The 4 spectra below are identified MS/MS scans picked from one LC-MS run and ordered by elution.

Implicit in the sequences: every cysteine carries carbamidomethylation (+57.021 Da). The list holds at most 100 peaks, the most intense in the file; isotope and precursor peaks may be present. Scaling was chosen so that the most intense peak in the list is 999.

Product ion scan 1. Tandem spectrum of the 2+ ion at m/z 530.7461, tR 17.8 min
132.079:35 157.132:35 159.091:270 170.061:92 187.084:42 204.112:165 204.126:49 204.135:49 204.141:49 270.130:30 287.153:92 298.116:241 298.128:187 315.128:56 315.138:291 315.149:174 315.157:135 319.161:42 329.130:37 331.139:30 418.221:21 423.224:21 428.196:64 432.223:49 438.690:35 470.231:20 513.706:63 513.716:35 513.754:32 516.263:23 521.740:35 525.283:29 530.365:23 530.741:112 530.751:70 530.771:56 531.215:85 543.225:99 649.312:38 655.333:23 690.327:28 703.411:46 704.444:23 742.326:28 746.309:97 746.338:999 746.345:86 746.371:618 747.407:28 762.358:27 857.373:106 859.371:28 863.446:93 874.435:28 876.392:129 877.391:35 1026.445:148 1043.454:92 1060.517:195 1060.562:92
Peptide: WQPCAVDGK (98%)
Mass error: -2.9 ppm
Order not shown by the fragments: W1-Q2, P3-A5, G8-K9
Ion assignments: 159.09 (immonium W), 298.12 (b2-NH3), 315.15 (b2), 857.37 (b7), 543.23 (internal PCAVD), 287.15 (a2), 746.35 (y7), 428.20 (internal PCAV), 204.14 (y2), 319.16 (y3), 329.13 (internal PCA), 521.74 (parent-H2O^2), 742.33 (b6), 418.22 (y4)

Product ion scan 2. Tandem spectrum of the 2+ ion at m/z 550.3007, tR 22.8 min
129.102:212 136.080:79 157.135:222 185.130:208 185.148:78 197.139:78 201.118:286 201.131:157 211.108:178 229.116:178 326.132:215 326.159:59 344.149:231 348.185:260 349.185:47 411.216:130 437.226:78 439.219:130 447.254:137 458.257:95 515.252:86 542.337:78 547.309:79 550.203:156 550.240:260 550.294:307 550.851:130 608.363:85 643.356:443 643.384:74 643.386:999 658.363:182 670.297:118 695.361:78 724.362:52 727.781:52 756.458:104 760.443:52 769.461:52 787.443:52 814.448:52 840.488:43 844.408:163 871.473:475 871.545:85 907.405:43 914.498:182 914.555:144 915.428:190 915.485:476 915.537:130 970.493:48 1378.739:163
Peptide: EVDLPVVSNK (99%)
Mass error: -4.8 ppm
Order not shown by the fragments: E1-V2, P5-V6, S8-K10
Ion assignments: 871.47 (y8), 348.19 (y3), 344.15 (b3), 326.13 (b3-H2O), 129.10 (y1-H2O), 211.11 (b2-H2O), 229.12 (b2), 447.25 (y4), 439.22 (b4-H2O), 756.46 (y7), 643.38 (y6), 349.19 (y3 13C)

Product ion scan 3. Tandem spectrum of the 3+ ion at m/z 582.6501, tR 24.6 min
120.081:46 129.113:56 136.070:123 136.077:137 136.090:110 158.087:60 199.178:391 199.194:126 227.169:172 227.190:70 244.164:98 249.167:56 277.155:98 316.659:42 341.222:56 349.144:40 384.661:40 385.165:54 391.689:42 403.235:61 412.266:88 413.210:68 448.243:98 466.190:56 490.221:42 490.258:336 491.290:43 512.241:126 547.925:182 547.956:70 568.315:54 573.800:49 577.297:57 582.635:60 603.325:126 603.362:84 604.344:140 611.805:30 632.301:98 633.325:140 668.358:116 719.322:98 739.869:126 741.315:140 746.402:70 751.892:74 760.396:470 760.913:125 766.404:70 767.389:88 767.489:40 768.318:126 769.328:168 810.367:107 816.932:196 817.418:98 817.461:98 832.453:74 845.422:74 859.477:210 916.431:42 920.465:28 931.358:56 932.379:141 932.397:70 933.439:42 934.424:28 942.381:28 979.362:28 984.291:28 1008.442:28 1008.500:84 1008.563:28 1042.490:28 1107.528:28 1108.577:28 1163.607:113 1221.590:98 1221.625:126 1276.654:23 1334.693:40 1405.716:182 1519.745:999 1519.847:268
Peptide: IINALNVYEESQKPK (90%)
Mass error: -4.3 ppm
Order not shown by the fragments: N6-V7, E9-K13, P14-K15
Ion assignments: 1519.75 (y13), 760.40 (y13^2), 199.18 (a2), 816.93 (y14^2), 1405.72 (y12), 136.08 (immonium Y), 1221.63 (y10), 244.16 (y2), 1008.50 (y8), 751.89 (b13^2), 845.42 (y7), 341.22 (b3), 1334.69 (y11)

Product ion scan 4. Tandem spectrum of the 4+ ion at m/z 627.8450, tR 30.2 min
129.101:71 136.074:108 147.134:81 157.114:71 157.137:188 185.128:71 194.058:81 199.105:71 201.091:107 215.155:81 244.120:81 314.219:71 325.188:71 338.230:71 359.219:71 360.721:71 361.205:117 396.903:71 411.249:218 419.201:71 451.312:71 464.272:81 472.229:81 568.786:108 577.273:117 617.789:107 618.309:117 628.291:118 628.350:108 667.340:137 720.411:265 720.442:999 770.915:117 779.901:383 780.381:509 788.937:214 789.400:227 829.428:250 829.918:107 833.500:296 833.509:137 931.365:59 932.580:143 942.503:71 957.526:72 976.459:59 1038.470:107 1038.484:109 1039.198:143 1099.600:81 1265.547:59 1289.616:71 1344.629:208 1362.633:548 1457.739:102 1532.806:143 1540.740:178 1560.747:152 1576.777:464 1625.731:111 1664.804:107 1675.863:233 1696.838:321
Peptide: ELLHCNRDPVQLTVLPTVIYK (90%)
Mass error: -2.4 ppm
Order not shown by the fragments: E1-D8, P9-Q11, L12-T13, P16-K21
Ion assignments: 720.44 (y6), 1362.63 (b11), 780.38 (b13-NH3^2), 1576.78 (b13), 779.90 (b13-H2O^2), 829.43 (b14-H2O^2), 1675.86 (b14), 1344.63 (b11-H2O), 932.58 (y8), 833.51 (y7), 1038.48 (b8), 136.07 (immonium Y), 829.92 (b14-NH3^2), 1457.74 (b12-H2O), 129.10 (y1-H2O), 325.19 (internal PVQ), 360.72 (y6^2)

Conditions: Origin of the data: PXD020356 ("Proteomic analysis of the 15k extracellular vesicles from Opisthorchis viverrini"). The sample is from Opisthorchis viverrini. The study characterises the proteome of the larger extracellular vesicles (microvesicles pelleting at 15,000 g) released by the liver fluke Opisthorchis viverrini. Vesicles were split into surface-exposed peptides, luminal cargo and membrane-associated proteins, and each fraction was analysed by LC-MS/MS. 15k EVs trypsin-shaved for surface peptides; sonicated to release cargo; pellet solubilised in Triton X-100/SDS for membrane proteins; SDS-PAGE in-gel digestion; Zip-Tip desalting; nanoLC C18 3-40% acetonitrile gradient; TripleTOF 6600 positive-mode IDA. Sample details: material: extracellular vesicles pelleting at 15,000 g (microvesicles); extract: EV cargo (luminal) proteins. Protein digestion was performed with trypsin. Instrument used: TripleTOF 6600.